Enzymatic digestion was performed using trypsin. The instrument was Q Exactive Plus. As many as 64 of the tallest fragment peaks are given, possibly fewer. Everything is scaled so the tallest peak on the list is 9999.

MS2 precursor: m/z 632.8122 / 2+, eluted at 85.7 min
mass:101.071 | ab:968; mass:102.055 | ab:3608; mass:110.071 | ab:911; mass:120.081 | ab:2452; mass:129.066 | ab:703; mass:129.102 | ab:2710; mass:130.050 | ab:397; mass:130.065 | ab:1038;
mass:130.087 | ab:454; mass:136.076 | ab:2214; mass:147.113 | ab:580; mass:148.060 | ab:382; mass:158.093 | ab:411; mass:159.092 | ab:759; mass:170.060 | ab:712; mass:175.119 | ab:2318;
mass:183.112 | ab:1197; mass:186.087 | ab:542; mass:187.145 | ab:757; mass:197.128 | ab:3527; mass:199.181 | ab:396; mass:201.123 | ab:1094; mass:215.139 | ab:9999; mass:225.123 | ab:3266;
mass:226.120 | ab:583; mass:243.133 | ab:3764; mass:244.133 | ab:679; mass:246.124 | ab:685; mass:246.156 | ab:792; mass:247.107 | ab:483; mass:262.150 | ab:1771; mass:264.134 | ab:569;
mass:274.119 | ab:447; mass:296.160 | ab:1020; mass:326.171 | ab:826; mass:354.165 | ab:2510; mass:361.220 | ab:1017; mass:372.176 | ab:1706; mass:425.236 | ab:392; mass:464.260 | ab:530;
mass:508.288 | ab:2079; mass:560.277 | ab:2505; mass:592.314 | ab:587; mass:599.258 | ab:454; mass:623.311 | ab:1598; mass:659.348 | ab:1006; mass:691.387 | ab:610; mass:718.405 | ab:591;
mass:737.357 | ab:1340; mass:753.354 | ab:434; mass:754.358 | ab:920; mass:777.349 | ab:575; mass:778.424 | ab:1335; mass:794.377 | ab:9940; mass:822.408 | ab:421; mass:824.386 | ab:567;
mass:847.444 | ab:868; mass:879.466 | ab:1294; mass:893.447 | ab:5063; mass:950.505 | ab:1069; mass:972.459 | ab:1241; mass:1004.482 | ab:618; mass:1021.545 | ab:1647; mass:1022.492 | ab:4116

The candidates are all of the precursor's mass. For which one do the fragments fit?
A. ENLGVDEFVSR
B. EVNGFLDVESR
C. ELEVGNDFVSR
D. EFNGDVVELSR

C, sequence ELEVGNDFVSR. Matching b and y ions: 5 for A, 2 for B, 11 for C and 2 for D.

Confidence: 99%
Explained peaks:
m/z 102.055: a1
m/z 120.081: immonium F
m/z 158.093: y1-NH3
m/z 175.119: y1
m/z 215.139: a2
m/z 225.123: b2-H2O
m/z 243.133: b2
m/z 262.150: y2
m/z 354.165: b3-H2O
m/z 361.220: y3
m/z 372.176: b3
m/z 508.288: y4
m/z 623.311: y5
m/z 737.357: y6
m/z 777.349: y7-NH3
m/z 794.377: y7
m/z 893.447: y8
m/z 1004.482: y9-H2O
m/z 1022.492: y9